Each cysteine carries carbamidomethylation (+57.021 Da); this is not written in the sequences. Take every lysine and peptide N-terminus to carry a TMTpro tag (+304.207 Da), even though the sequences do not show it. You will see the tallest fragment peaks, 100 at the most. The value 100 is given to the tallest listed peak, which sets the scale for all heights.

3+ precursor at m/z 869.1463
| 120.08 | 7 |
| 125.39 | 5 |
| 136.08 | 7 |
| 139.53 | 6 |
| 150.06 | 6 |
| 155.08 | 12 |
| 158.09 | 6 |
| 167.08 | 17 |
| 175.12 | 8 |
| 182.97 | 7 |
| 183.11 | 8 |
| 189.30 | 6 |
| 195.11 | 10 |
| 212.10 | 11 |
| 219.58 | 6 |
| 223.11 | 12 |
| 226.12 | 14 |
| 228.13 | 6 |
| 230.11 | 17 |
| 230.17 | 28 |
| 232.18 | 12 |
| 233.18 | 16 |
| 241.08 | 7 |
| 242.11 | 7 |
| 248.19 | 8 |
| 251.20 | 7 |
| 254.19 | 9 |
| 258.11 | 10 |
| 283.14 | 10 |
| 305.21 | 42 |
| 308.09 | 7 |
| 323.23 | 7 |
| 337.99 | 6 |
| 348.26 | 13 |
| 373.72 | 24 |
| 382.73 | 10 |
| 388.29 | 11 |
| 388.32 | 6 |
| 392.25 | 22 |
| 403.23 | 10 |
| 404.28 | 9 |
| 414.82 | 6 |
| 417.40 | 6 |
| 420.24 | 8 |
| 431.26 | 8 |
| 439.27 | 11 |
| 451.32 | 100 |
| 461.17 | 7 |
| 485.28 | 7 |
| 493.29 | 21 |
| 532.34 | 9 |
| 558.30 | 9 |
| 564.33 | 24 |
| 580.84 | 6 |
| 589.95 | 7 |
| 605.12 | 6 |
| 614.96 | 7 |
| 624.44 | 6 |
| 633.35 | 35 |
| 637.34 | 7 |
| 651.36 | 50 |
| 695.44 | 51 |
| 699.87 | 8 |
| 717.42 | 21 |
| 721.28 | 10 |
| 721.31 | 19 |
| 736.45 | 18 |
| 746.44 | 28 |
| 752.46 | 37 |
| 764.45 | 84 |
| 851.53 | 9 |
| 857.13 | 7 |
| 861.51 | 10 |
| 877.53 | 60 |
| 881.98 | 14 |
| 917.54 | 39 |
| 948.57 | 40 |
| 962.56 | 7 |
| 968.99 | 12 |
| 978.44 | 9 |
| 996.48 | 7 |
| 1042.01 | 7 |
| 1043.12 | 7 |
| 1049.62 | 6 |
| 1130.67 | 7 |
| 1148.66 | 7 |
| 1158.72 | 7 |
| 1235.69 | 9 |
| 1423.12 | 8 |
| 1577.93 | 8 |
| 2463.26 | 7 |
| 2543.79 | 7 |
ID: STASLLATQESDVM[Oxidation]VGPFK
Confidence in the match: good, 90%
Molecular formula: C102[13C]14H191N23[15N]4O37S | Precursor mass error: +7.9 ppm | Bonds covered: 12 of 18 | Measured neutral mass: 2604.417 Da | Residues whose order the peaks leave open: Q9-M14, P17-F18
Interpreted peaks: {"y1 +K": 451.32, "y3 +PF": 695.44, "y4 +G": 752.46, "y5 +V": 851.53, "b1 +S": 392.25, "b2 +T": 493.29, "b3 +A": 564.33, "b4 +S": 651.36, "b5 +L": 764.45, "b6 +L": 877.53, "b7 +A": 948.57, "b8 +T": 1049.62, "y8-CH4SO": 1148.66, "y9-CH4SO": 1235.69, "b4-H2O": 633.35, "b5-H2O": 746.44, "a5": 736.45, "internal-GP": 155.08, "internal-TQ-H2O": 212.10, "internal-TQ": 230.11, "internal-QE": 258.11, "imm. F": 120.08, "whole tag": 305.21}

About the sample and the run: Organism: Rattus norvegicus. The sample: material: whole brain. The sample was digested using trypsin. Instrument: Orbitrap Fusion, HCD.